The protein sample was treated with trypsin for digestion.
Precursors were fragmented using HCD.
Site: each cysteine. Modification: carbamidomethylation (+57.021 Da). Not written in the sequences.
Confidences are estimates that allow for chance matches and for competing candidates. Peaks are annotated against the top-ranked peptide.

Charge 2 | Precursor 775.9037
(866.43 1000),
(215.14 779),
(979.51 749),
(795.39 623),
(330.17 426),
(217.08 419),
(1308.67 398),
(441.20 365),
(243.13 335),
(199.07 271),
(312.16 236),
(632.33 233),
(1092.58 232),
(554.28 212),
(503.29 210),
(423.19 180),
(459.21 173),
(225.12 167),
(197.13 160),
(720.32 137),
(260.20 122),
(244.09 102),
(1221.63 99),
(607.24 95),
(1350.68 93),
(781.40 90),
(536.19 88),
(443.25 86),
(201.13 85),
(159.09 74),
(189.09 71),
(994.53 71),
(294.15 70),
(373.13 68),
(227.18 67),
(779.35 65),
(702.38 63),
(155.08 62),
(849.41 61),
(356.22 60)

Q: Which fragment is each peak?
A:
y2 +IK 260.20
y4 +NE 503.29
y5 +E 632.33
y6 +Y 795.39
y7 +A 866.43
y8 +L 979.51
y9 +L 1092.58
y10 +E 1221.63
y11 +S 1308.67
b2 +EL 243.13
b3 +S 330.17
b4 +E 459.21
y7-17 849.41
y12-18^2 702.38
b2-18 225.12
b3-18 312.16
b4-18 441.20
b5-18 554.28
a2 215.14
internal SE-28 189.09
internal SE-18 199.07
internal LS 201.13
internal SE 217.08
internal LL 227.18
internal EN 244.09
internal ELL 356.22
internal ENE 373.13
internal LSEL 443.25

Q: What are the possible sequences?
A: ELSELLAYENEIK
Reliability: 99%

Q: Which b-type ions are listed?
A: b2, b3 and b4.